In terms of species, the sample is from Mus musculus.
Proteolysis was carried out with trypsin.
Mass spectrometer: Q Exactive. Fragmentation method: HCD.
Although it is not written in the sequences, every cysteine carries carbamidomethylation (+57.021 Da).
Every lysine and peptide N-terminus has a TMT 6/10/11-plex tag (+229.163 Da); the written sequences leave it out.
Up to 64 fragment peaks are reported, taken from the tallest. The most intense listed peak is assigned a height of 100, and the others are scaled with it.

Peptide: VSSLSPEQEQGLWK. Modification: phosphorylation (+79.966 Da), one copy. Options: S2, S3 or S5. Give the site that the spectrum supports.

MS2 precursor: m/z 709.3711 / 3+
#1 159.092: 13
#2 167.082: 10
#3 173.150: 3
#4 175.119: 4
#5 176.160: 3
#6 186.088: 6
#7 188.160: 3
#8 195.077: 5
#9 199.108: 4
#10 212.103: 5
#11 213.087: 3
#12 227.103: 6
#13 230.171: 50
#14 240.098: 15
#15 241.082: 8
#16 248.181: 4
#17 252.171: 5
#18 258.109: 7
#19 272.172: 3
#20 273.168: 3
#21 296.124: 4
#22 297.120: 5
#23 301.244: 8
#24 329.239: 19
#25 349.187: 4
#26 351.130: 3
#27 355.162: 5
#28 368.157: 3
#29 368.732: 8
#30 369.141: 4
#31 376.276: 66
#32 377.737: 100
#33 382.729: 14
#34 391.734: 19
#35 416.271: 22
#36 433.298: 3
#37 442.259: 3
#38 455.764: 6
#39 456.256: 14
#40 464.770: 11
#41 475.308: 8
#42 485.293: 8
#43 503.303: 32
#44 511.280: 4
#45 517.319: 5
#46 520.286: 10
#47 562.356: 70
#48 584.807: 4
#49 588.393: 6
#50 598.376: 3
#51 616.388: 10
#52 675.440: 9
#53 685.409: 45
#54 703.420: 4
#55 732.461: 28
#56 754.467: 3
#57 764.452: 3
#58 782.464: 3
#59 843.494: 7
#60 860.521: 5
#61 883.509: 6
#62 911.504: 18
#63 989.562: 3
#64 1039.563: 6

The location is S5: VSSLS[Phospho]PEQEQGLWK. b3 at 503.303 and b4 at 616.388 will fit S5 but will not fit S3. Judged by b2 at 416.271, b3 at 503.303 and b4 at 616.388, the fit is to S5 and not to S2.

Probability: 99%
Fragment ions: imm(W) (159.092), internal-QG (186.088), internal-PE-28 (199.108), internal-PE (227.103), whole tag (230.171), internal-EQ-18 (240.098), internal-EQ (258.109), y2-17(2+) (273.168), a1 (301.244), b1 (329.239), internal-PEQ (355.162), y1 (376.276), b2 (416.271), a3 (475.308), b3-18 (485.293), b3 (503.303), y2 (562.356), a4 (588.393), b4-18 (598.376), b4 (616.388), y3 (675.440), b5-98 (685.409), y4 (732.461), b6-98 (782.464), y5-17 (843.494), y5 (860.521), b7-98 (911.504), y6 (989.562), b8-98 (1039.563)